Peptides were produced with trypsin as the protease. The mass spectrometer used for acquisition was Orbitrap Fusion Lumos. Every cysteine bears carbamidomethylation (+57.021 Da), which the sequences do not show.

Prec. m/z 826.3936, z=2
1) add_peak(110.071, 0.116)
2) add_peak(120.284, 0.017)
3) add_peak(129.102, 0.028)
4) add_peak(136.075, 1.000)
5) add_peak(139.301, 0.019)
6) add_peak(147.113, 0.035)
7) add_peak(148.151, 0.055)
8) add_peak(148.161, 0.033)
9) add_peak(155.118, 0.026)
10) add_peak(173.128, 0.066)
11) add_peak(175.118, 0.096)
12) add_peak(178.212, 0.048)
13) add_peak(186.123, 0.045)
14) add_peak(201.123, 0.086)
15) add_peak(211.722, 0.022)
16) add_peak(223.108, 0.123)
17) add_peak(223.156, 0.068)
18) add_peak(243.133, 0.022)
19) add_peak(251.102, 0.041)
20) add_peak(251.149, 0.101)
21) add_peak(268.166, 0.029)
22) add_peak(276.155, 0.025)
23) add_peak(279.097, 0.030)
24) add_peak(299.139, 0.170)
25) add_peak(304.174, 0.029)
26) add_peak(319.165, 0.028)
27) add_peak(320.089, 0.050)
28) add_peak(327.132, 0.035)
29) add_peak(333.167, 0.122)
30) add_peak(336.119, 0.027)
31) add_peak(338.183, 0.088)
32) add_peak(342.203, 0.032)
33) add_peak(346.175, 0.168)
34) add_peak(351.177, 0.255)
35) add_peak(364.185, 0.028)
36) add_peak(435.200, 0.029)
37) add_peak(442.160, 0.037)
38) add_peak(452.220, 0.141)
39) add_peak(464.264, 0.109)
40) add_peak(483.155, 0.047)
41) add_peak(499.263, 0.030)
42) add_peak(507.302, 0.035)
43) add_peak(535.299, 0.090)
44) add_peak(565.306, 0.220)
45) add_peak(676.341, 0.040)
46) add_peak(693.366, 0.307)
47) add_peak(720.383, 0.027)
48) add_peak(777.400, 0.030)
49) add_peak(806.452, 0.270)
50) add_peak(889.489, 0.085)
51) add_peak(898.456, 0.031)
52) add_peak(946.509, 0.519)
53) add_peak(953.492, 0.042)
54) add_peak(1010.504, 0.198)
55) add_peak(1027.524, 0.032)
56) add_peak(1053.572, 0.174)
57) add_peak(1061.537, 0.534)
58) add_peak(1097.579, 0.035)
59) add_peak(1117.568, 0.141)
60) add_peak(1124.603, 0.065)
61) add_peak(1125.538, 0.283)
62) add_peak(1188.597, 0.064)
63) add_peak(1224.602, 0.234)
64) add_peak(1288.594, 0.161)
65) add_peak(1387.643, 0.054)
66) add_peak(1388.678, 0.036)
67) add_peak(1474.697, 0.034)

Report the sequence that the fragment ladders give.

Precursor m/z 826.3936, charge 2+, neutral mass 1650.773 Da.

The y ladder begins at 19.018 (water plus a proton) and is read from the C-terminus:
y1 175.118: +156.100 = R
y2 338.183: +163.065 = Y
y3 452.220: +114.037 = N
y4 565.306: +113.086 = L/I
y5 693.366: +128.060 = Q
y6 806.452: +113.086 = L/I
y7 953.492: +147.040 = M(+15.99)
y8 1010.504: +57.012 = G
y9 1125.538: +115.034 = D
y10 1288.594: +163.056 = Y
Subtracting the last y ion from MH+: 363.19 = an unread stretch

Here is the b series, read from the N-terminus and starting from a proton (1.007):
b2 201.123: +200.116 = possibly L/I + S, or T + V (order not shown)
b3 364.185: +163.062 = Y

These singly charged ions give only part of the sequence: [gap 200.116]YYDGM(ox)LQLNYR. L = Leu or Ile.

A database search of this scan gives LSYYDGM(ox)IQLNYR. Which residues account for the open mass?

200.116: LS, 200.116 by calculation
Peptide mass: 1650.771 Da (calculated).

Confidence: almost certain
Peaks accounted for: y1 at 175.118, y2 at 338.183, y3 at 452.220, y4 at 565.306, y5 at 693.366, y6 at 806.452, y7 at 953.492, y8 at 1010.504, y9 at 1125.538, y10 at 1288.594, b2 at 201.123, b3 at 364.185, y3-17 at 435.200, y5-17 at 676.341, y7-64 at 889.489, y8-64 at 946.509, y9-64 at 1061.537, y10-64 at 1224.602, y12-64 at 1474.697, b3-18 at 346.175, a2 at 173.128, int. SY-28 at 223.108, int. SY at 251.102, int. YD at 279.097, int. YY-28 at 299.139, int. DGM(ox) at 320.089, int. YY at 327.132, int. YDG at 336.119, int. YYD at 442.160, int. YDGM(ox) at 483.155, immonium Y at 136.075